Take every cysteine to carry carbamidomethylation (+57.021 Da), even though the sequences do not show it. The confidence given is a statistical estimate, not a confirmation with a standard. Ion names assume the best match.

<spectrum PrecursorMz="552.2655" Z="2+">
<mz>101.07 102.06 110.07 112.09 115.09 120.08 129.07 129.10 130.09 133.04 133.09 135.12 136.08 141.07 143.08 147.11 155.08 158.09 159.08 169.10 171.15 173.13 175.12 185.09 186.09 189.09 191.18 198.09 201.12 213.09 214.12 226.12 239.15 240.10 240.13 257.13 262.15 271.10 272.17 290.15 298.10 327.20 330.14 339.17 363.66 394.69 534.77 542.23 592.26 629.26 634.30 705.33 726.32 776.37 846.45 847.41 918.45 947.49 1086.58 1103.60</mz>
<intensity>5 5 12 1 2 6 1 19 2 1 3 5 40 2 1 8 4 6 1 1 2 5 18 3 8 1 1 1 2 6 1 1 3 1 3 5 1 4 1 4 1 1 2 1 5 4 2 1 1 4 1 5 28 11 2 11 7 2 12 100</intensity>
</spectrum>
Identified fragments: 175.12 y1+ | 634.30 y5+ | 705.33 y6+ | 776.37 y7+ | 847.41 y8+ | 918.45 y9+ | 186.09 b2+ | 257.13 b3+ | 240.10 b3-NH3+ | 158.09 a2+ | 102.06 immonium E | 112.09 immonium R-NH3 | 133.04 immonium C(cam)
Proposed peptide: NAAAAAVCAER
Confidence in the match: 99%
Mods: only the fixed ones
Elemental formula: C43H74N16O16S
Precursor error: -2.3 ppm
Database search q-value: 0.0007
Source protein: adenylate cyclase (Tb04.3I12.1040, Q583D2)
Measured neutral mass: 1102.516 Da
Residues the ladder does not order: N1-A2, V7-E10

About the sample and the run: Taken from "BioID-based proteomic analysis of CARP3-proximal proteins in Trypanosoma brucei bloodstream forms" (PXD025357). The sample was obtained from Trypanosoma brucei. The sample: material: cells; time: bloodstream form. Digestion protease: trypsin. The instrument in this experiment was Q Exactive. Where isotope peaks gave a fragment's charge, it was converted to its singly charged m/z.